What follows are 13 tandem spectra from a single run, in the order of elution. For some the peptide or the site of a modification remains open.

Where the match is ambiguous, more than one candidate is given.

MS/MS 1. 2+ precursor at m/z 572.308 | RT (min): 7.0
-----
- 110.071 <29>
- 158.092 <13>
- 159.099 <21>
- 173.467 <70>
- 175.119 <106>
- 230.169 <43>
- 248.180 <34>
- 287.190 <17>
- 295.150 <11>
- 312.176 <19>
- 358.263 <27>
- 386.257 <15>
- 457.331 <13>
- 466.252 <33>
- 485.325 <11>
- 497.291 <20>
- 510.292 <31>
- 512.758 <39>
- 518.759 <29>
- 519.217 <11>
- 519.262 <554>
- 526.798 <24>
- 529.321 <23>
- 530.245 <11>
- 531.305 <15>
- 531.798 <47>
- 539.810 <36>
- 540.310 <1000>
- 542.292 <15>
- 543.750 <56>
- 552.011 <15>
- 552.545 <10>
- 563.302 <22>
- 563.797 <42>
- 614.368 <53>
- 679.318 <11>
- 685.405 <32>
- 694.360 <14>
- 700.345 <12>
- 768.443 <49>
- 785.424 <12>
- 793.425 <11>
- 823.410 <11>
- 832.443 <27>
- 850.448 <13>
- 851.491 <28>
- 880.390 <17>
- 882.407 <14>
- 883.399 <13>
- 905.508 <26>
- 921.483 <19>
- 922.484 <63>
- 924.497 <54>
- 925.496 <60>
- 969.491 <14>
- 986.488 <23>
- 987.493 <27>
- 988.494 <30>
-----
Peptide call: (+229.16)-GVVEAM(+15.99)HR 90%
Intensity explained: 52%
Backbone bonds with an ion: 7 of 7
Organism: Chaetomium thermophilum
Peak annotations: [(175.119, "y1"), (312.176, "y2"), (530.245, "y4"), (287.190, "b1"), (386.257, "b2"), (485.325, "b3"), (614.368, "b4"), (685.405, "b5"), (832.443, "b6"), (969.491, "b7"), (158.092, "y1-NH3"), (295.150, "y2-NH3"), (466.252, "y4-CH4SO"), (694.360, "y6-CH4SO"), (793.425, "y7-CH4SO"), (768.443, "b6-CH4SO"), (358.263, "a2"), (457.331, "a3"), (540.310, "prec-CH4SO++"), (563.302, "prec-H2O++"), (563.797, "prec-NH3++"), (110.071, "imm H"), (230.169, "cleaved tag")]

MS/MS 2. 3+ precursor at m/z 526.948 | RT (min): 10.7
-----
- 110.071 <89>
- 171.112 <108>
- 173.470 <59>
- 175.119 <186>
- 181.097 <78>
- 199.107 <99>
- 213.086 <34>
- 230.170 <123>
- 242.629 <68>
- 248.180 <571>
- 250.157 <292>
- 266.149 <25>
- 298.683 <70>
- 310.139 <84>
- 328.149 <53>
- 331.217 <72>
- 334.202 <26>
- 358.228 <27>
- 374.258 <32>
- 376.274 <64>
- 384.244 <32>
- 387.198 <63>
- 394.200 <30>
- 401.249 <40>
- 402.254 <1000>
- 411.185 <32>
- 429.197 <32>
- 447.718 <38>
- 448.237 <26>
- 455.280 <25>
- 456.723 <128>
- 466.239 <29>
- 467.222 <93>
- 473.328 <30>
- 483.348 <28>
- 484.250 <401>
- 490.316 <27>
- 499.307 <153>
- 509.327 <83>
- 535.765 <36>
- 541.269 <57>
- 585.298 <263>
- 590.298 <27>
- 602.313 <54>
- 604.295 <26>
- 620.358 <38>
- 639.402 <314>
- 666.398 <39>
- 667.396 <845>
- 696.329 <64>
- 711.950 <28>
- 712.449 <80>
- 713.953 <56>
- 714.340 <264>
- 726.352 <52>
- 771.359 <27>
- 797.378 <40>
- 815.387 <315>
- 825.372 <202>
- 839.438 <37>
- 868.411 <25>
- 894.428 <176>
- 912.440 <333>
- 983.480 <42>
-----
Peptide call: (+229.16)-TAPPAPTETPPDR 99%
Intensity explained: 71%
Backbone bonds with an ion: 11 of 12
Organism: Chaetomium thermophilum
Peak annotations: [(175.119, "y1"), (387.198, "y3"), (484.250, "y4"), (242.629, "y4++"), (585.298, "y5"), (714.340, "y6"), (815.387, "y7"), (912.440, "y8"), (456.723, "y8++"), (983.480, "y9"), (331.217, "b1"), (402.254, "b2"), (499.307, "b3"), (667.396, "b5"), (466.239, "y4-H2O"), (467.222, "y4-NH3"), (696.329, "y6-H2O"), (797.378, "y7-H2O"), (894.428, "y8-H2O"), (447.718, "y8-H2O++"), (384.244, "b2-H2O"), (374.258, "a2"), (639.402, "a5"), (171.112, "int(PT-CO)"), (181.097, "int(PT-H2O)"), (199.107, "int(PT)"), (213.086, "int(PD)"), (266.149, "int(APP)"), (310.139, "int(PPD)"), (328.149, "int(PTE)"), (411.185, "int(TPPD)"), (429.197, "int(PTET)"), (230.170, "cleaved tag")]

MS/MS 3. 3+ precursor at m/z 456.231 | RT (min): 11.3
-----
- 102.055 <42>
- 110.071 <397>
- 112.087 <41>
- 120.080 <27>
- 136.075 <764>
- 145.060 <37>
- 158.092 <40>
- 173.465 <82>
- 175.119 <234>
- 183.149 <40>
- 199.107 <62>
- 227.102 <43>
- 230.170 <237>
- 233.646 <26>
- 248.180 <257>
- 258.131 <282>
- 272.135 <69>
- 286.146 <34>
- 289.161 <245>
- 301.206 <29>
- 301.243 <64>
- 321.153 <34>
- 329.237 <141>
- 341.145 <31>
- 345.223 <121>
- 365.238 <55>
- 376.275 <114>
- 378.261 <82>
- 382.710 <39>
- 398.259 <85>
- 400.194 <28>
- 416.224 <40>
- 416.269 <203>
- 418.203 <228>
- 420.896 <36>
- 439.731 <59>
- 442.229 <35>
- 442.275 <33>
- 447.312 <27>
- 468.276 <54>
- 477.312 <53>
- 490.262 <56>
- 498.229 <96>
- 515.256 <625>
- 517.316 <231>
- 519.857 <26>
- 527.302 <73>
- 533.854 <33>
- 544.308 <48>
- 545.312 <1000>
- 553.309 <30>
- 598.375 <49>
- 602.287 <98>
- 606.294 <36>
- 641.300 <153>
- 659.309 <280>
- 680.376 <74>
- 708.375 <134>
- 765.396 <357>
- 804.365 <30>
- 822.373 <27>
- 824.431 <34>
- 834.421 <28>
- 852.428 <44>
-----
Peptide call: (+229.16)-VSEYGSPENR 99%
Intensity explained: 76%
Backbone bonds with an ion: 9 of 9
Organism: Chaetomium thermophilum
Peak annotations: [(175.119, "y1"), (289.161, "y2"), (418.203, "y3"), (515.256, "y4"), (258.131, "y4++"), (602.287, "y5"), (659.309, "y6"), (822.373, "y7"), (329.237, "b1"), (416.269, "b2"), (545.312, "b3"), (708.375, "b4"), (765.396, "b5"), (852.428, "b6"), (158.092, "y1-NH3"), (272.135, "y2-NH3"), (400.194, "y3-H2O"), (498.229, "y4-NH3"), (641.300, "y6-H2O"), (321.153, "y6-H2O++"), (804.365, "y7-H2O"), (398.259, "b2-H2O"), (527.302, "b3-H2O"), (834.421, "b6-H2O"), (301.243, "a1"), (517.316, "a3"), (680.376, "a4"), (824.431, "a6"), (145.060, "int(GS)"), (199.107, "int(PE-CO)"), (227.102, "int(PE)"), (341.145, "int(PEN)"), (102.055, "imm E"), (112.087, "imm R-NH3"), (136.075, "imm Y"), (230.170, "cleaved tag")]

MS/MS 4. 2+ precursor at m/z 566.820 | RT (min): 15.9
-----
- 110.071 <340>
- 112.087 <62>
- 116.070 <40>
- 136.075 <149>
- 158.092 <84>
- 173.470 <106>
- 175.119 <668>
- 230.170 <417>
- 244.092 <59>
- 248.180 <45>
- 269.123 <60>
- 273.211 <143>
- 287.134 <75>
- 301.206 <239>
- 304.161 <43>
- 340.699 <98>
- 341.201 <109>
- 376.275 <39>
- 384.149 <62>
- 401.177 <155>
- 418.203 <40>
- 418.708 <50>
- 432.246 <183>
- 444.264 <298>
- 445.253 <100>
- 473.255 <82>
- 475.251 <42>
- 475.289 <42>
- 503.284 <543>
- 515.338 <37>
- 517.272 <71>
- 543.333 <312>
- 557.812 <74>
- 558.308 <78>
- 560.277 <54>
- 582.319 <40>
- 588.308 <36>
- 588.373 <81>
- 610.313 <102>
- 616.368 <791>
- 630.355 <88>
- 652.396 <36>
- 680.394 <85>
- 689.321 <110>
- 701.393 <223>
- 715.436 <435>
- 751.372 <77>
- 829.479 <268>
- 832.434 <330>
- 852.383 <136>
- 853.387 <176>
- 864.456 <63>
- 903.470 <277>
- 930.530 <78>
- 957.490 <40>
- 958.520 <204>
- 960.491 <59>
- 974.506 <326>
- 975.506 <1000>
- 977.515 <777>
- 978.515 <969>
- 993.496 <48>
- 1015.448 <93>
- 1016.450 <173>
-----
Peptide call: (+229.16)-AMAIVNER 99%
Intensity explained: 45%
Backbone bonds with an ion: 7 of 7
Organism: Chaetomium thermophilum
Peak annotations: [(175.119, "y1"), (304.161, "y2"), (418.203, "y3"), (517.272, "y4"), (630.355, "y5"), (701.393, "y6"), (832.434, "y7"), (301.206, "b1"), (432.246, "b2"), (503.284, "b3"), (616.368, "b4"), (715.436, "b5"), (829.479, "b6"), (958.520, "b7"), (158.092, "y1-NH3"), (287.134, "y2-NH3"), (401.177, "y3-NH3"), (273.211, "a1"), (475.289, "a3"), (588.373, "a4"), (930.530, "a7"), (557.812, "prec-H2O++"), (558.308, "prec-NH3++"), (112.087, "imm R-NH3"), (230.170, "cleaved tag")]
Looks chimeric with: (+229.16)-NEHPELYNIADR, charge 3, m/z 567.29; its peaks: b2 473.255, y5 588.308, b3 610.313, y6 751.372, y7 864.456, y8 993.496

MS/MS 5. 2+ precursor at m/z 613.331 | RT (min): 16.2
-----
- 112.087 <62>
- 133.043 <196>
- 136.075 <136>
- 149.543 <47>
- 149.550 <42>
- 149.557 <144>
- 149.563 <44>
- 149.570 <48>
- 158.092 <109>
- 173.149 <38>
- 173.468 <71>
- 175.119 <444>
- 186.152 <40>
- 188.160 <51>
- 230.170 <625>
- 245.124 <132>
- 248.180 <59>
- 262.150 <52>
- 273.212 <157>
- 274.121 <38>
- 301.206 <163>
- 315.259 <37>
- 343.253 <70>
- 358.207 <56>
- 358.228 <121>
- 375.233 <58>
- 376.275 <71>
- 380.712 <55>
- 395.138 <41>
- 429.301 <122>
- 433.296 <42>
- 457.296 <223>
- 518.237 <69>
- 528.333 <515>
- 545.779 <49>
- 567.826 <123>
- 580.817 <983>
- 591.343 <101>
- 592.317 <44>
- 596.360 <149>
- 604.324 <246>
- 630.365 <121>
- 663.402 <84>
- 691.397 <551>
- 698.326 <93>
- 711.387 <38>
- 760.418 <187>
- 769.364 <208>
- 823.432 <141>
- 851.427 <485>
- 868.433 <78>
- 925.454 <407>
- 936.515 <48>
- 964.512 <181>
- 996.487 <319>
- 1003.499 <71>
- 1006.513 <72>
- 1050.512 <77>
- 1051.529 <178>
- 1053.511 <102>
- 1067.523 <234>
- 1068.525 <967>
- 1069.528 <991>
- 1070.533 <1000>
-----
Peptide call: (+229.16)-AGVAYC(+57.02)LSR 99%
Intensity explained: 46%
Backbone bonds with an ion: 8 of 8
Organism: Chaetomium thermophilum
Peak annotations: [(175.119, "y1"), (262.150, "y2"), (375.233, "y3"), (698.326, "y5"), (769.364, "y6"), (868.433, "y7"), (925.454, "y8"), (301.206, "b1"), (358.228, "b2"), (457.296, "b3"), (528.333, "b4"), (691.397, "b5"), (851.427, "b6"), (964.512, "b7"), (158.092, "y1-NH3"), (245.124, "y2-NH3"), (358.207, "y3-NH3"), (518.237, "y4-NH3"), (273.212, "a1"), (429.301, "a3"), (663.402, "a5"), (823.432, "a6"), (936.515, "a7"), (604.324, "prec-H2O++"), (395.138, "int(AYC(+57.02))"), (112.087, "imm R-NH3"), (133.043, "imm C(cam)"), (136.075, "imm Y"), (230.170, "cleaved tag")]

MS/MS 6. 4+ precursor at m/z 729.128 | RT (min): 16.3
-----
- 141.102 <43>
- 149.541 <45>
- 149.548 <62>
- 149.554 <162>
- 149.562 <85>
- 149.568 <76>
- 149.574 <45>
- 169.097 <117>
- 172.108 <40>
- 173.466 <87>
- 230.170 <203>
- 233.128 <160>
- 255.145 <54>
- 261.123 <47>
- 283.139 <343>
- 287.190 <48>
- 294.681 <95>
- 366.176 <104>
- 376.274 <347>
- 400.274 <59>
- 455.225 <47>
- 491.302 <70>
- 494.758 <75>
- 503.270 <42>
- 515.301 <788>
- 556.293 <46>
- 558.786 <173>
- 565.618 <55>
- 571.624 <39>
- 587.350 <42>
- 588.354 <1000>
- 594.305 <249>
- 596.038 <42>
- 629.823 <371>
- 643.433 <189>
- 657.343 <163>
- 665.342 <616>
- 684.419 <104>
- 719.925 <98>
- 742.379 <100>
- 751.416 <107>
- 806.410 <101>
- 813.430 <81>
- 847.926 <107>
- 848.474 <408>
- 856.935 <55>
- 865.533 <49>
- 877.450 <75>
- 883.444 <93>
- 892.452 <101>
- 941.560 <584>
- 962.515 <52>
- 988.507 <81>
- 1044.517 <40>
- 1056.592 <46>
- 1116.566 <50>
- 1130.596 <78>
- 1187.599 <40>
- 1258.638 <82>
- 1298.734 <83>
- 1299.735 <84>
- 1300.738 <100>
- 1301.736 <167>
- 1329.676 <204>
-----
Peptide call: (+229.16)-YYTPPHQAAAPGQTAPANPYPDK(+229.16) 99%
Intensity explained: 62%
Backbone bonds with an ion: 17 of 22
Organism: Chaetomium thermophilum
Peak annotations: [(376.274, "y1"), (491.302, "y2"), (588.354, "y3"), (294.681, "y3++"), (751.416, "y4"), (848.474, "y5"), (962.515, "y6"), (1130.596, "y8"), (556.293, "b2"), (657.343, "b3"), (988.507, "b6"), (494.758, "b6++"), (1116.566, "b7"), (558.786, "b7++"), (1187.599, "b8"), (594.305, "b8++"), (1258.638, "b9"), (629.823, "b9++"), (1329.676, "b10"), (665.342, "b10++"), (742.379, "b12++"), (806.410, "b13++"), (856.935, "b14++"), (892.452, "b15++"), (847.926, "b14-H2O++"), (883.444, "b15-H2O++"), (141.102, "int(AP-CO)"), (169.097, "int(AP)"), (233.128, "int(PY-CO)"), (261.123, "int(PY)"), (283.139, "int(PGQ)"), (455.225, "int(PGQTA)"), (230.170, "cleaved tag")]
Looks chimeric with: (+229.16)-GIDPNSPGIK(+229.16), charge 2, m/z 728.43; its peaks: b2 400.274, b3 515.301, y4 643.433, b6 813.430, y7 941.560, y8 1056.592

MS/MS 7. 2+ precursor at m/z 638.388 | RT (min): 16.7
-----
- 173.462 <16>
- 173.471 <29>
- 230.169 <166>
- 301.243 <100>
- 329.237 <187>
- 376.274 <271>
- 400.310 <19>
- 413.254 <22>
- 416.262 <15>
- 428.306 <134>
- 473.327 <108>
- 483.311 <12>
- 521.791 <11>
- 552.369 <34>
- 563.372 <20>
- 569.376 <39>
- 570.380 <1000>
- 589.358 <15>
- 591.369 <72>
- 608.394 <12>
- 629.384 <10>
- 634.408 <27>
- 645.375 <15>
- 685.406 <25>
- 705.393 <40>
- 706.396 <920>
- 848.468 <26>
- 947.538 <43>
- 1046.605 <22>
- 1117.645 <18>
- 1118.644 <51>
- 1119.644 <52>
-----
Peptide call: (+229.16)-VVYDPPK(+229.16) 99%
Intensity explained: 89%
Backbone bonds with an ion: 6 of 6
Organism: Chaetomium thermophilum
Peak annotations: [(376.274, "y1"), (473.327, "y2"), (570.380, "y3"), (685.406, "y4"), (848.468, "y5"), (947.538, "y6"), (329.237, "b1"), (428.306, "b2"), (591.369, "b3"), (706.396, "b4"), (552.369, "y3-H2O"), (301.243, "a1"), (400.310, "a2"), (563.372, "a3"), (629.384, "prec-H2O++"), (230.169, "cleaved tag")]

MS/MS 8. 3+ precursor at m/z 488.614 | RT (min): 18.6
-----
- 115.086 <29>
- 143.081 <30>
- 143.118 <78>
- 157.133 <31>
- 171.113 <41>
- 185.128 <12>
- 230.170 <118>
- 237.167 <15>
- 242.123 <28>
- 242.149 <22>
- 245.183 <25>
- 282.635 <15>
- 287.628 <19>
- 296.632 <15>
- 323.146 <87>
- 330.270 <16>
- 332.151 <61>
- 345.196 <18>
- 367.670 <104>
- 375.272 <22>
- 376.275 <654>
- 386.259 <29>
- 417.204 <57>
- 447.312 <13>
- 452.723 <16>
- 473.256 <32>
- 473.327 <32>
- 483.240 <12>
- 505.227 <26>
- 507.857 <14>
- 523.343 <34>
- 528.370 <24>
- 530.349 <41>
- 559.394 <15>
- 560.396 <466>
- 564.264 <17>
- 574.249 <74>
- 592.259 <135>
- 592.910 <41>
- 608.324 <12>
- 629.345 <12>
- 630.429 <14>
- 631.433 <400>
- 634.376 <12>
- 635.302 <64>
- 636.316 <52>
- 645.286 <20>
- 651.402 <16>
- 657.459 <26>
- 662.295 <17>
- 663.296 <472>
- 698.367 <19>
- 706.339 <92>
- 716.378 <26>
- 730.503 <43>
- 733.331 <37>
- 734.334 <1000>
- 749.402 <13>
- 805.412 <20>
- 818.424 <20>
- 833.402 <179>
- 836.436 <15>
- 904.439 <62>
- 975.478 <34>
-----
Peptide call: (+229.16)-DC(+57.02)SAAVAALK(+229.16) 99%
Intensity explained: 80%
Backbone bonds with an ion: 9 of 9
Organism: Chaetomium thermophilum
Peak annotations: [(376.275, "y1"), (245.183, "y2++"), (560.396, "y3"), (631.433, "y4"), (730.503, "y5"), (345.196, "b1"), (505.227, "b2"), (592.259, "b3"), (663.296, "b4"), (734.334, "b5"), (833.402, "b6"), (904.439, "b7"), (975.478, "b8"), (574.249, "b3-H2O"), (645.286, "b4-H2O"), (564.264, "a3"), (635.302, "a4"), (706.339, "a5"), (805.412, "a6"), (115.086, "int(AA-CO)"), (143.081, "int(AA)"), (143.118, "int(AV-CO)"), (157.133, "int(AL-CO)"), (171.113, "int(AV)"), (185.128, "int(AL)"), (242.149, "int(AAV)"), (230.170, "cleaved tag")]

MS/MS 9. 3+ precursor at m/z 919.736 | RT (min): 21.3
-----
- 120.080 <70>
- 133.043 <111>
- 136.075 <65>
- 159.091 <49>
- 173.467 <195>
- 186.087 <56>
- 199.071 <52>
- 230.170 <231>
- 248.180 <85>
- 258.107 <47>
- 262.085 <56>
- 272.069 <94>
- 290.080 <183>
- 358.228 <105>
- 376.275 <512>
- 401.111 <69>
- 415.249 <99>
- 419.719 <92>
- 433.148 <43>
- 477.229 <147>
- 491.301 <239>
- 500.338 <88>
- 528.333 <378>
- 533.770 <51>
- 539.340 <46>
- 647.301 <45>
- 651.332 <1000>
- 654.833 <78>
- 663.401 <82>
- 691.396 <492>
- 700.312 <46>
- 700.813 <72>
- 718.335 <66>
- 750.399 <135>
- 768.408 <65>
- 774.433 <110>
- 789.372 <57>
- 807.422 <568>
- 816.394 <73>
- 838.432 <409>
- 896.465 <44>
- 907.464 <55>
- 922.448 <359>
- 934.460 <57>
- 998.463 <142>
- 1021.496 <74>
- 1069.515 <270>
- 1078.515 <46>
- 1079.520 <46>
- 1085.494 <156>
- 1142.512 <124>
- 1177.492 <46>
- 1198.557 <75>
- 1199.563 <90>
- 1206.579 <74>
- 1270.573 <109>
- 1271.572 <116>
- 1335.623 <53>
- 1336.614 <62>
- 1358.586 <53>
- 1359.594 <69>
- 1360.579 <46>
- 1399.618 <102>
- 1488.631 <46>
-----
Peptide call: (+229.16)-QGLYM(+15.99)C(+57.02)SGQEC(+57.02)EFDGVC(+57.02)DK(+229.16) 99%
Intensity explained: 82%
Backbone bonds with an ion: 18 of 18
Organism: Chaetomium thermophilum
Peak annotations: [(376.275, "y1"), (491.301, "y2"), (651.332, "y3"), (750.399, "y4"), (807.422, "y5"), (922.448, "y6"), (1069.515, "y7"), (1198.557, "y8"), (1358.586, "y9"), (358.228, "b1"), (415.249, "b2"), (528.333, "b3"), (691.396, "b4"), (838.432, "b5"), (998.463, "b6"), (1085.494, "b7"), (1142.512, "b8"), (1270.573, "b9"), (1399.618, "b10"), (774.433, "b5-CH4SO"), (934.460, "b6-CH4SO"), (1021.496, "b7-CH4SO"), (1078.515, "b8-CH4SO"), (1206.579, "b9-CH4SO"), (1335.623, "b10-CH4SO"), (500.338, "a3"), (663.401, "a4"), (186.087, "int(GQ)"), (258.107, "int(QE)"), (262.085, "int(EC(+57.02)-CO)"), (272.069, "int(EC(+57.02)-H2O)"), (290.080, "int(EC(+57.02))"), (433.148, "int(C(+57.02)SGQ)"), (120.080, "imm F"), (133.043, "imm C(cam)"), (136.075, "imm Y"), (230.170, "cleaved tag"), (1079.520, "b8-CH4SO isotope"), (1199.563, "y8 isotope"), (1271.572, "b9 isotope"), (1359.594, "y9 isotope")]

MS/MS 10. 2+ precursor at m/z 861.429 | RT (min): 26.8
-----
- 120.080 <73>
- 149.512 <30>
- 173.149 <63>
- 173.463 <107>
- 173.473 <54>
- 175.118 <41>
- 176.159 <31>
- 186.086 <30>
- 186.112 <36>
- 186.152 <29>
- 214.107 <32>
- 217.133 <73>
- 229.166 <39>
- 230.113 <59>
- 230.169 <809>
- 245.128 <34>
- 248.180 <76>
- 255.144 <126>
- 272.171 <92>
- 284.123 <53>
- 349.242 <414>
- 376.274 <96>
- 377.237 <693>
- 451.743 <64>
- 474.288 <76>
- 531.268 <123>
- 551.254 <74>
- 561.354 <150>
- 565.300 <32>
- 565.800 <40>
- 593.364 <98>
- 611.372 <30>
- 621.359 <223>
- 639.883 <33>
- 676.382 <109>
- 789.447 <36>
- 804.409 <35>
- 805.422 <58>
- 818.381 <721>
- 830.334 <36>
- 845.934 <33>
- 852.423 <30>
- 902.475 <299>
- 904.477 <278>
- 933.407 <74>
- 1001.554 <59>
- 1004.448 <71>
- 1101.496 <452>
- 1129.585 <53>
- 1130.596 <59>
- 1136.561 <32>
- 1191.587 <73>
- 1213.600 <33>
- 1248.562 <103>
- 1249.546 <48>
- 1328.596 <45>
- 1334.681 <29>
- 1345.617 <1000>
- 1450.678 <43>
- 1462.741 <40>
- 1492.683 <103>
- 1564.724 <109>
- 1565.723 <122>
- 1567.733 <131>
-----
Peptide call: (+229.16)-FPFPADGTEMQPR 99%
Intensity explained: 71%
Backbone bonds with an ion: 9 of 12
Organism: Chaetomium thermophilum
Peak annotations: [(175.118, "y1"), (272.171, "y2"), (531.268, "y4"), (818.381, "y7"), (933.407, "y8"), (1004.448, "y9"), (1101.496, "y10"), (551.254, "y10++"), (1248.562, "y11"), (1345.617, "y12"), (377.237, "b1"), (474.288, "b2"), (621.359, "b3"), (789.447, "b5"), (904.477, "b6"), (1191.587, "b9"), (1450.678, "b11"), (255.144, "y2-NH3"), (1328.596, "y12-NH3"), (349.242, "a1"), (593.364, "a3"), (852.423, "prec-H2O++"), (217.133, "int(PF-CO)"), (245.128, "int(PF)"), (284.123, "int(PAD)"), (120.080, "imm F"), (230.169, "cleaved tag")]

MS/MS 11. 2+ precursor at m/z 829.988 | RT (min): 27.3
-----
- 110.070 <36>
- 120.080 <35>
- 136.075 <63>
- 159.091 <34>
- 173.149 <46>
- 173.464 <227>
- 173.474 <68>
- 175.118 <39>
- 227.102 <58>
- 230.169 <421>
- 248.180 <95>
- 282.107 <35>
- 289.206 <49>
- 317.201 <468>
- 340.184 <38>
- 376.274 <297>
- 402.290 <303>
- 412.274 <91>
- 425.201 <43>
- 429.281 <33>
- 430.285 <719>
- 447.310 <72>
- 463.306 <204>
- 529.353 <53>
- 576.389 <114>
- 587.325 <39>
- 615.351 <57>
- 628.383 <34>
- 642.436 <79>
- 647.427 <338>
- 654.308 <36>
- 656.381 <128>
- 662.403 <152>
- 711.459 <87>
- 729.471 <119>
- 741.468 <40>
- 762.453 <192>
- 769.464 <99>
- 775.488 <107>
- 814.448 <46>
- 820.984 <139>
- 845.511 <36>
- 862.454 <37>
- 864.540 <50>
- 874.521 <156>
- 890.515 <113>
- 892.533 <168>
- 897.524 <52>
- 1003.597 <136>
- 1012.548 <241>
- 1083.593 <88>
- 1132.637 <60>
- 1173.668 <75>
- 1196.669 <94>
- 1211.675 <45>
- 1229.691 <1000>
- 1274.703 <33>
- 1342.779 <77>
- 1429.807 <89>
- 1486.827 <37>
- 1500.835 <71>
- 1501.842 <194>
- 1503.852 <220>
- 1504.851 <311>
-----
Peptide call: (+229.16)-SIPELQDALSK(+229.16) 99%
Intensity explained: 66%
Backbone bonds with an ion: 10 of 10
Organism: Chaetomium thermophilum
Peak annotations: [(376.274, "y1"), (463.306, "y2"), (576.389, "y3"), (647.427, "y4"), (762.453, "y5"), (890.515, "y6"), (1003.597, "y7"), (1132.637, "y8"), (1229.691, "y9"), (615.351, "y9++"), (1342.779, "y10"), (317.201, "b1"), (430.285, "b2"), (656.381, "b4"), (769.464, "b5"), (897.524, "b6"), (1012.548, "b7"), (1083.593, "b8"), (1196.669, "b9"), (1211.675, "y9-H2O"), (412.274, "b2-H2O"), (289.206, "a1"), (402.290, "a2"), (628.383, "a4"), (741.468, "a5"), (820.984, "prec-H2O++"), (227.102, "int(PE)"), (340.184, "int(IPE)"), (654.308, "int(PELQDA)"), (230.169, "cleaved tag")]

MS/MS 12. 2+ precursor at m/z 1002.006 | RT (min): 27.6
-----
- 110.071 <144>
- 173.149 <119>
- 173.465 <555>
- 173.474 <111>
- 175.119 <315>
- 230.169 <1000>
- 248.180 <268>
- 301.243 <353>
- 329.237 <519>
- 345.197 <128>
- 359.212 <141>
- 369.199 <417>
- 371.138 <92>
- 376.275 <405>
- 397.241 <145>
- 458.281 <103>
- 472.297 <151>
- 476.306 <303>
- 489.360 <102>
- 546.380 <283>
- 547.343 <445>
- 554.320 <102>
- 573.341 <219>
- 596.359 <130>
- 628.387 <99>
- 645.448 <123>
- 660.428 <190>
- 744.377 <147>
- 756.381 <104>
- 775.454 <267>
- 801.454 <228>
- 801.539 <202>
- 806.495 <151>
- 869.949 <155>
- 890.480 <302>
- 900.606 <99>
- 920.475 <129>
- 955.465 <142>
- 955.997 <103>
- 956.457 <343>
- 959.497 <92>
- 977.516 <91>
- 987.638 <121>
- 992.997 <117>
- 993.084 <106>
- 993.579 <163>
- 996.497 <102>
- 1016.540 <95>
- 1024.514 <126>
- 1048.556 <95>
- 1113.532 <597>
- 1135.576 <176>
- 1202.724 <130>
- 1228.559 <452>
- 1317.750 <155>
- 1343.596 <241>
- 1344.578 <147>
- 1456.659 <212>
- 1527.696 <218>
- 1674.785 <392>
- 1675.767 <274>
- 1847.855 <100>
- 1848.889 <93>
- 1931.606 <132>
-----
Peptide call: (+229.16)-VFAIDDSASVQATMYR 99%
Intensity explained: 47%
Backbone bonds with an ion: 10 of 15
Organism: Chaetomium thermophilum
Peak annotations: [(175.119, "y1"), (955.465, "y8"), (1113.532, "y10"), (1228.559, "y11"), (1343.596, "y12"), (1456.659, "y13"), (1527.696, "y14"), (1674.785, "y15"), (329.237, "b1"), (476.306, "b2"), (547.343, "b3"), (660.428, "b4"), (775.454, "b5"), (890.480, "b6"), (977.516, "b7"), (1048.556, "b8"), (1135.576, "b9"), (959.497, "b7-H2O"), (301.243, "a1"), (992.997, "prec-H2O++"), (230.169, "cleaved tag")]
Looks chimeric with: (+229.16)-ELTIDNTSVGVVGIK(+229.16), charge 2, m/z 1002.09; its peaks: y1 376.275, b2 472.297, y2 489.360, y3 546.380, b3 573.341, y4 645.448, b5 801.454, y6 801.539, y7 900.606, y8 987.638, b7 1016.540, y10 1202.724, y11 1317.750

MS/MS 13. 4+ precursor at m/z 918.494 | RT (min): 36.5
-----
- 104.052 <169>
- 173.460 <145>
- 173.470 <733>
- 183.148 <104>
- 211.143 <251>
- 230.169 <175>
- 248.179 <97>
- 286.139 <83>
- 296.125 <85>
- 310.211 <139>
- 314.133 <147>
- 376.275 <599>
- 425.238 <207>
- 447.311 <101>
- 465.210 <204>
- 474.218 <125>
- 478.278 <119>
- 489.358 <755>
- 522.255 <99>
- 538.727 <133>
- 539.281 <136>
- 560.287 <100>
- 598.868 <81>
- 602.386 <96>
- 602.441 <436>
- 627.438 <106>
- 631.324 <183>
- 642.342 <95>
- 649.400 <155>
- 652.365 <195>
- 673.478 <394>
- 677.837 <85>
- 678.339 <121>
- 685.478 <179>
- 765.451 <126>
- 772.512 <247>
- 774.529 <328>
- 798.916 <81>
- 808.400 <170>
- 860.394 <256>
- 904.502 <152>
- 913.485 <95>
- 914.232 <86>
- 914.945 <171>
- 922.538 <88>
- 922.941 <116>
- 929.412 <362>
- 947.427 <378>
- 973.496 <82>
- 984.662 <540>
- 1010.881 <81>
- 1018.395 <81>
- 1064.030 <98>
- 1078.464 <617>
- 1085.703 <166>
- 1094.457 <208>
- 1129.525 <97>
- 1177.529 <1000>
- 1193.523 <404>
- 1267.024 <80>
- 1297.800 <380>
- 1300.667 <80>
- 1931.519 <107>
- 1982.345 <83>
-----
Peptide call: (+229.16)-GESGANDSMVPLVDNLLGVEM(+15.99)PDTPLTAILK(+229.16) 80% / (+229.16)-GESGANDSM(+15.99)VPLVDNLLGVEMPDTPLTAILK(+229.16) 10%
Organism: Chaetomium thermophilum
Peak annotations (best match): [(376.275, "y1"), (489.358, "y2"), (602.441, "y3"), (673.478, "y4"), (774.529, "y5"), (984.662, "y7"), (1085.703, "y8"), (1297.800, "y10"), (649.400, "y10++"), (560.287, "b4"), (631.324, "b5"), (860.394, "b7"), (947.427, "b8"), (1078.464, "b9"), (1177.529, "b10"), (929.412, "b8-H2O"), (914.232, "prec-NH3++++"), (183.148, "int(PL-CO)"), (211.143, "int(PL)"), (286.139, "int(GVE)"), (296.125, "int(PDT-H2O)"), (310.211, "int(VPL)"), (314.133, "int(PDT)"), (425.238, "int(PLVD)"), (539.281, "int(PLVDN)"), (652.365, "int(PLVDNL)"), (104.052, "imm M"), (230.169, "cleaved tag")]

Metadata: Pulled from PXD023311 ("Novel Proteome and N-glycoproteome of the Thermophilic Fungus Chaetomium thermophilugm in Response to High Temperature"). This sample is of Thermochaetoides thermophila origin. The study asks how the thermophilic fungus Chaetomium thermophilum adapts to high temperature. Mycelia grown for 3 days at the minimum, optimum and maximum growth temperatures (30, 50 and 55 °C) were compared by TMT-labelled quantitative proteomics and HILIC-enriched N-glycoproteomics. Conditions of this sample: strain: CGMCC 3.17990; material: mycelium; medium: CCM medium; time: 3 days growth; temperature: 30, 50 and 55 °C mixed in one TMT set; fraction: 5. Protein cleavage by trypsin. Fragmentation was carried out by HCD, with Q Exactive Plus as the instrument.